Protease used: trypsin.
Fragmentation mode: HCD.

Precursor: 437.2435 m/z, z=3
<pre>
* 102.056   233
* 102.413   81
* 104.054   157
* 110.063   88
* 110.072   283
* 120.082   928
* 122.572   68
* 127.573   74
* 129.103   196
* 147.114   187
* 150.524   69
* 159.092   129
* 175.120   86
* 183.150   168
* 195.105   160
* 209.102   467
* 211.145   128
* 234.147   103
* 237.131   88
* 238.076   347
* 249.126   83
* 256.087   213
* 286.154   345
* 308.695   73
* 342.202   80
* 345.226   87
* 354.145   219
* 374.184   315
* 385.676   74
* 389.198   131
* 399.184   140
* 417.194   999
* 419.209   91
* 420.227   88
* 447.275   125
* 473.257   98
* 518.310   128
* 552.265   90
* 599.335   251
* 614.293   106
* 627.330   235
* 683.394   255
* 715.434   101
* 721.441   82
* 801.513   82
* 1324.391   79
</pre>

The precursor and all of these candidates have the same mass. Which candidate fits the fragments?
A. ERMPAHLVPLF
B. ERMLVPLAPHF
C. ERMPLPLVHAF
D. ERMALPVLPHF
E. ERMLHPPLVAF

Answer C: ERMPLPLVHAF.

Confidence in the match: 0.98
Fragment assignments: 374.184 is y3+, 473.257 is y4+, 237.131 is y4++, 683.394 is y6+, 342.202 is y6++, 447.275 is y8++, 286.154 is b2+, 417.194 is b3+, 209.102 is b3++, 627.330 is b5+, 399.184 is b3-H2O+, 102.056 is a1+, 389.198 is a3+, 599.335 is a5+, 183.150 is internal PL-CO, 211.145 is internal PL, 518.310 is internal PLVHA, 104.054 is immonium M, 110.072 is immonium H, 120.082 is immonium F